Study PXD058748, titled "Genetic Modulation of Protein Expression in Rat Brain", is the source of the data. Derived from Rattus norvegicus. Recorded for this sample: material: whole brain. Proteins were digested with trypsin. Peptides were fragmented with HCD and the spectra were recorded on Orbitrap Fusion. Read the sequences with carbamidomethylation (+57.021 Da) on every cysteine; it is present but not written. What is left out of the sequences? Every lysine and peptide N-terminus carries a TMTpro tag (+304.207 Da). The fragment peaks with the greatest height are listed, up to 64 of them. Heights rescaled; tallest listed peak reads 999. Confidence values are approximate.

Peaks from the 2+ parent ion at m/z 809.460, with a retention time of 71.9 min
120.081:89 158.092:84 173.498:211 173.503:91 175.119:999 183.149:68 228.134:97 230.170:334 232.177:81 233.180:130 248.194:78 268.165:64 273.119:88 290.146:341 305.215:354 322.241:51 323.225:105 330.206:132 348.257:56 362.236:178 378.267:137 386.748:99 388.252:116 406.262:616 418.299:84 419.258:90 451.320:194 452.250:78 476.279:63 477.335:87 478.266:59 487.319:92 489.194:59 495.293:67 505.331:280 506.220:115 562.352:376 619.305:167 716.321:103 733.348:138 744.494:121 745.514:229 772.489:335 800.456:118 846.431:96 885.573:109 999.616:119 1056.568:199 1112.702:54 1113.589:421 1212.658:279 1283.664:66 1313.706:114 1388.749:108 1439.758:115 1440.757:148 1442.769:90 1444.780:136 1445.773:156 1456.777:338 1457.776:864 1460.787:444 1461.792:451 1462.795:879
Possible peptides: {"TVGPLLNLSEDR": "99%"}
Mods: only the fixed ones
Molecular formula: C64[13C]7H121N17[15N]2O23
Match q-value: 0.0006
Precursor neutral mass: 1616.905 Da
Peaks accounted for: 158.092 y1-17 | 175.119 y1 | 228.134 int. LN | 268.165 int. GPL | 273.119 y2-17 | 290.146 y2 | 305.215 cleaved tag | 378.267 a1 | 406.262 b1 | 477.335 a2 | 487.319 b2-18 | 489.194 y4-17 | 505.331 b2 | 506.220 y4 | 562.352 b3 | 619.305 y5 | 716.321 y6-17 | 733.348 y6 | 744.494 a5 | 772.489 b5 | 800.456 parent-18(2+) | 846.431 y7 | 885.573 b6 | 999.616 b7 | 1056.568 y9 | 1112.702 b8 | 1113.589 y10 | 1212.658 y11